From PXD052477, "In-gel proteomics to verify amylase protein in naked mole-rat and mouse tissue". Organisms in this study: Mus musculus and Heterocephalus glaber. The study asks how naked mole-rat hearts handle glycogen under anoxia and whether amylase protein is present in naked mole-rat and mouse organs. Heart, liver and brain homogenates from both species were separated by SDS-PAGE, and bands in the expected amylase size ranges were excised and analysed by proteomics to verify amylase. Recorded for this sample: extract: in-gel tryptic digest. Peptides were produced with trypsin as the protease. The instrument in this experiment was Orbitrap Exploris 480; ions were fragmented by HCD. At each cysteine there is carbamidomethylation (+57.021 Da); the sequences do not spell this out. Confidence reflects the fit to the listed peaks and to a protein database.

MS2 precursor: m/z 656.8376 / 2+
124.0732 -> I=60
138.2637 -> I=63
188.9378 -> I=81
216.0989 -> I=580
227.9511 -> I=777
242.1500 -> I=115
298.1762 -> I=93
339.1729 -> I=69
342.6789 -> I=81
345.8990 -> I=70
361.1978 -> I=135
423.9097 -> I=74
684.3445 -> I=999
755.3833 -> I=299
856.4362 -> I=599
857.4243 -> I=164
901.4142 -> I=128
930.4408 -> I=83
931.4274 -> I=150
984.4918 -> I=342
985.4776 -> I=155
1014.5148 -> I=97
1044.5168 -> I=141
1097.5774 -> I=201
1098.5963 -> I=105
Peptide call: SQLQTAPPEWR
Confidence in the match: 99%
Other possibilities: none
Mods: none; Theoretical neutral mass: 1311.6571 Da; Precursor mass error: +2.7 ppm; Backbone bonds with an ion: 6 of 10; Observed mass: 1311.661 Da
Ion assignments: 216.10 b2 | 242.15 int. QL | 342.68 y5^2 | 361.20 y2 | 684.34 y5 | 755.38 y6 | 856.44 y7 | 984.49 y8 | 1097.58 y9